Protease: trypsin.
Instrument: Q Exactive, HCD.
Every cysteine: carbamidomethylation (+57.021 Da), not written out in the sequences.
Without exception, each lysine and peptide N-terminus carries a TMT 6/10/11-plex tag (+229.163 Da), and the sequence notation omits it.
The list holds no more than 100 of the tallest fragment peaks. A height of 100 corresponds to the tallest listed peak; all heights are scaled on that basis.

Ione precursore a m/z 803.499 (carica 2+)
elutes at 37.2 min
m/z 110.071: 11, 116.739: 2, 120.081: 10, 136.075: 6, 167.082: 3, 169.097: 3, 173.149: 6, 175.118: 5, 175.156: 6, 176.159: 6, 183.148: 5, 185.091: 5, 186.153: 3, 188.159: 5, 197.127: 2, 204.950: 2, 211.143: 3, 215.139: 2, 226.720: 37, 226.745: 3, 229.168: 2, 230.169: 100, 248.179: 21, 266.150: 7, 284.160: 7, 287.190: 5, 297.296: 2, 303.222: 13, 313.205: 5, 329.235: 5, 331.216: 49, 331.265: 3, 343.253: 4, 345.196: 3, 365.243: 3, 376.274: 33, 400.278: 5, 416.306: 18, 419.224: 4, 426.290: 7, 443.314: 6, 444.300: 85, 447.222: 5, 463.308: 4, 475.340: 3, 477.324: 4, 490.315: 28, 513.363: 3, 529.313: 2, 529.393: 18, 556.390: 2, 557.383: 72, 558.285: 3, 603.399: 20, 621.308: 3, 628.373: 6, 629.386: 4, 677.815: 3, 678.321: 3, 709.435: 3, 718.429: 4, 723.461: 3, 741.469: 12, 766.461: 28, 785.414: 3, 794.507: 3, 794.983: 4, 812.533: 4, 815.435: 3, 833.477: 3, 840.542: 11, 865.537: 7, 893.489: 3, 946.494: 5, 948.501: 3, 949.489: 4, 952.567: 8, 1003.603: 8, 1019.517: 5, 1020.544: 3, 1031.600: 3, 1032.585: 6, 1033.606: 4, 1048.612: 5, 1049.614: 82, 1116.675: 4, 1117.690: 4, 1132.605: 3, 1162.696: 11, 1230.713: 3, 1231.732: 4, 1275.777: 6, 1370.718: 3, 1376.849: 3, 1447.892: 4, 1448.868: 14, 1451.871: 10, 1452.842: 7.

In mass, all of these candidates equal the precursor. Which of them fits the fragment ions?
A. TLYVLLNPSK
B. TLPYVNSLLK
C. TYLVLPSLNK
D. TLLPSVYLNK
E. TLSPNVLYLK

Answer D: TLLPSVYLNK. Per candidate, the matched b and y ions number 7 for A, 7 for B, 8 for C, 17 for D and 8 for E.

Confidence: 0.99
Explained peaks:
136.075,immonium Y
167.082,internal PS-H2O
183.148,internal LP-CO
185.091,internal PS
211.143,internal LP
230.169,whole tag
266.150,internal PSV-H2O
284.160,internal PSV
303.222,a1
331.216,b1
376.274,y1
416.306,a2
426.290,b2-H2O
444.300,b2
447.222,internal PSVY
490.315,y2
529.393,a3
557.383,b3
603.399,y3
629.386,y9-H2O++
723.461,b5-H2O
741.469,b5
766.461,y4
794.983,precursor-NH3++
812.533,a6
840.542,b6
865.537,y5
952.567,y6
1003.603,b7
1031.600,y7-H2O
1032.585,y7-NH3
1049.614,y7
1116.675,b8
1117.690,b8 iso1
1162.696,y8
1230.713,b9
1231.732,b9 iso1
1275.777,y9